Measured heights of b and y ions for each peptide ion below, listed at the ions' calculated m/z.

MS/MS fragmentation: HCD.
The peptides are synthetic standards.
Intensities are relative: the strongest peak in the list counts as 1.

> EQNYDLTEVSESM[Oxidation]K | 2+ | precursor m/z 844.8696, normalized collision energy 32
147.113, 0.09 <y1>; 258.108, 0.53 <b2>; 294.148, 0.18 <y2>; 372.151, 0.28 <b3>; 381.180, 0.54 <y3>; 510.223, 0.23 <y4>; 535.215, 0.08 <b4>; 597.255, 1.00 <y5>;
650.242, 0.05 <b5>; 696.323, 0.47 <y6>; 825.366, 0.45 <y7>; 864.373, 0.03 <b7>; 926.414, 0.85 <y8>; 1039.498, 0.41 <y9>; 1154.525, 0.69 <y10>; 1317.588, 0.23 <y11>;
1431.631, 0.22 <y12>

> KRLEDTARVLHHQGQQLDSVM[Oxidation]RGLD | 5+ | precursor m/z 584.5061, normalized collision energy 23
134.045, 0.17 <y1>; 247.129, 0.02 <y2>; 304.150, 0.04 <y3>; 353.681, 0.05 <y6 2+>; 397.197, 0.10 <y7 2+>; 454.711, 0.04 <y8 2+>; 460.251, 0.06 <y4>; 486.276, 0.02 <b12 3+>;
511.253, 0.01 <y9 2+>; 528.962, 0.02 <b13 3+>; 575.282, 0.04 <y10 2+>; 590.655, 0.15 <b15 3+>; 607.287, 0.59 <y5>; 633.342, 1.00 <b16 3+>; 642.357, 0.03 <b5>; 660.381, 0.04 <b11 2+>;
671.036, 0.18 <b17 3+>; 706.355, 0.10 <y6>; 709.379, 0.35 <b18 3+>; 738.389, 0.29 <b19 3+>; 771.412, 0.04 <b20 3+>; 793.387, 0.24 <y7>; 908.414, 0.22 <y8>

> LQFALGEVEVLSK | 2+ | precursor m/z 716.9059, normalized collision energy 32
147.113, 0.12 <y1>; 234.145, 0.17 <y2>; 242.150, 1.00 <b2>; 347.229, 0.19 <y3>; 389.218, 0.28 <b3>; 446.297, 0.17 <y4>; 460.255, 0.15 <b4>; 573.340, 0.03 <b5>;
575.340, 0.13 <y5>; 674.408, 0.15 <y6>; 803.451, 0.10 <y7>; 860.472, 0.74 <y8>; 973.556, 0.39 <y9>; 1044.594, 0.31 <y10>; 1191.662, 0.62 <y11>

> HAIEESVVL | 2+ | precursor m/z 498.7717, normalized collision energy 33
132.102, 0.48 <y1>; 209.103, 0.42 <b2>; 231.170, 0.56 <y2>; 322.187, 0.30 <b3>; 334.156, 0.05 <b6 2+>; 433.224, 0.04 <b8 2+>; 451.230, 0.27 <b4>; 580.273, 0.42 <b5>;
667.305, 1.00 <b6>; 766.373, 0.59 <b7>; 865.441, 0.11 <b8>

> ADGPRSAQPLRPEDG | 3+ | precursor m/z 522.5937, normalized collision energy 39
187.071, 0.25 <b2>; 191.066, 0.06 <y2>; 244.093, 0.03 <b3>; 292.643, 0.01 <b6 2+>; 320.109, 0.01 <y3>; 328.162, 0.03 <b7 2+>; 392.203, 0.13 <y7 2+>; 417.162, 0.18 <y4>;
497.247, 0.03 <b5>; 573.263, 0.17 <y5>; 584.279, 0.09 <b6>; 655.316, 0.25 <b7>; 661.844, 0.06 <y12 2+>; 686.347, 0.20 <y6>; 688.357, 0.03 <b13 2+>; 690.355, 0.33 <y13 2+>;
745.871, 0.02 <b14 2+>; 747.868, 0.06 <y14 2+>; 783.400, 1.00 <y7>; 911.458, 0.01 <y8>; 1069.527, 0.02 <y10>

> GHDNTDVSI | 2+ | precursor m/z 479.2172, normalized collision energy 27
110.071, 0.01 <imm. H>; 132.102, 0.59 <y1>; 195.088, 0.09 <b2>; 219.134, 1.00 <y2>; 263.106, 0.02 <b5 2+>; 310.115, 0.05 <b3>; 320.620, 0.07 <b6 2+>; 370.154, 0.04 <b7 2+>;
413.670, 0.15 <b8 2+>; 424.158, 0.05 <b4>; 525.205, 0.06 <b5>; 640.232, 0.74 <b6>; 739.301, 0.73 <b7>; 826.333, 0.29 <b8>